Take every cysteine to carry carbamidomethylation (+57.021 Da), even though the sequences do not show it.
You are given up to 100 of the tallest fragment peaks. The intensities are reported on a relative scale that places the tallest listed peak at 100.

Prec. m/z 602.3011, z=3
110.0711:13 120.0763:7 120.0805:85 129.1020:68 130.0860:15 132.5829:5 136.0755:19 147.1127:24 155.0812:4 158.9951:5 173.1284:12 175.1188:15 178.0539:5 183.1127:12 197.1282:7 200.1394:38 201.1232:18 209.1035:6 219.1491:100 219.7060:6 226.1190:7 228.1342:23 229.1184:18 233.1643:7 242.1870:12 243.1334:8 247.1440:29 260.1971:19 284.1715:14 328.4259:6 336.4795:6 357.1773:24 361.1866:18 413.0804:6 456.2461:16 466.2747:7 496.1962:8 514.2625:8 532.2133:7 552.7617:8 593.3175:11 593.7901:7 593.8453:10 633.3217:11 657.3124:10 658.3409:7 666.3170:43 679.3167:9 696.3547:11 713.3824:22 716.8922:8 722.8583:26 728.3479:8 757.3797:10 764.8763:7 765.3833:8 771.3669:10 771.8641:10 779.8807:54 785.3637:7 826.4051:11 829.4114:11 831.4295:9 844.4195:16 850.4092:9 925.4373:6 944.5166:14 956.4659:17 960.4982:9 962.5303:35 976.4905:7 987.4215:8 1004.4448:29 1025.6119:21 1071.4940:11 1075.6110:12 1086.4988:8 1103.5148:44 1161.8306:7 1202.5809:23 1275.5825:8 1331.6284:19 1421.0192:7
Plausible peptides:
1. FVNIEVVCSDKTEHK [almost certain]
Mods: only the fixed ones
Calculated mass: 1803.8825 Da
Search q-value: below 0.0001
Neutral mass: 1803.881 Da
Order not fixed by the main ion series: D10-K11, T12-E13
Peak labels: 110.0711 = imm H; 120.0805 = imm F; 129.1020 = y1-H2O; 130.0860 = y1-NH3; 147.1127 = y1; 200.1394 = internal NI-CO; 201.1232 = internal EV-CO; 219.1491 = a2; 228.1342 = internal NI; 229.1184 = internal EV; 243.1334 = internal IE; 247.1440 = b2; 284.1715 = y2; 357.1773 = internal NIE; 361.1866 = b3; 456.2461 = internal VNIE; 514.2625 = y4; 657.3124 = y11-H2O++; 666.3170 = y11++; 722.8583 = y12++; 757.3797 = y6; 771.3669 = y13-NH3++; 771.8641 = y13-NH3++ isotope; 779.8807 = y13++; 826.4051 = y7-H2O; 829.4114 = y14++; 844.4195 = y7; 987.4215 = y8-NH3; 1004.4448 = y8; 1103.5148 = y9; 1202.5809 = y10; 1331.6284 = y11
Another precursor seems to contribute: KIFQEQGIIK (2+), giving 242.1870 = b2; 260.1971 = y2; 831.4295 = b7; 944.5166 = b8; 962.5303 = y8; 1075.6110 = y9

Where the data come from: Sampled organism(s): Prevotella intermedia ATCC 25611 = DSM 20706. Recorded for this sample: strain: ATCC 25611. The sample was digested using trypsin. Data were collected on Orbitrap Fusion Lumos.